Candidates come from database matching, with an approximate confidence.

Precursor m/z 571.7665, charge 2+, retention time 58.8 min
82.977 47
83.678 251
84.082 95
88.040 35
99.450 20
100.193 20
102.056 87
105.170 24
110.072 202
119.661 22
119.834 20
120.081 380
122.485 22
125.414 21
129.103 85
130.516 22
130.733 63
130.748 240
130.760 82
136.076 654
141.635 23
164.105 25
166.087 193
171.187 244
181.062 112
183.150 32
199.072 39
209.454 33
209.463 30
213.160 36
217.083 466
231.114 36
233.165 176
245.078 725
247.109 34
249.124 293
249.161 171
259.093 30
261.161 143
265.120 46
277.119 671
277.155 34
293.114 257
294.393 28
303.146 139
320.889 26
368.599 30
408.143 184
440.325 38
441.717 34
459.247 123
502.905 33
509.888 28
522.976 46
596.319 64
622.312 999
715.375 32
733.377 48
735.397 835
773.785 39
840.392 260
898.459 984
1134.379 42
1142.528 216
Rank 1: DEYIYRHF
Est. probability: 0.99
Modified residues: none; Formula: C54H71N13O15; Calculated mass: 1141.5193 Da; Precursor mass error: -0.7 ppm; Bond coverage: 6 of 7; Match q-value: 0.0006; Organism: Homo sapiens; Neutral mass: 1141.518 Da
Fragment ions: 166.087 -> y1 | 303.146 -> y2 | 459.247 -> y3 | 622.312 -> y4 | 735.397 -> y5 | 898.459 -> y6 | 245.078 -> b2 | 408.143 -> b3 | 840.392 -> b6 | 88.040 -> a1 | 217.083 -> a2 | 1142.528 -> precursor | 249.161 -> YI-CO internal | 265.120 -> EY-CO internal | 277.155 -> YI internal | 293.114 -> EY internal | 596.319 -> YIYR internal | 102.056 -> Imm-E | 110.072 -> Imm-H | 120.081 -> Imm-F | 136.076 -> Imm-Y

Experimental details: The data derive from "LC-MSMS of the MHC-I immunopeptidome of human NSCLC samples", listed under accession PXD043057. The sample under study is from Homo sapiens. Recorded for this sample: material: lung tumor tissue; clinical group: non-small cell lung carcinoma; extract: MHC class I immunoprecipitation (W6/32), eluted peptides. No digest: the peptides were measured without adding a protease. Data acquired on orbitrap.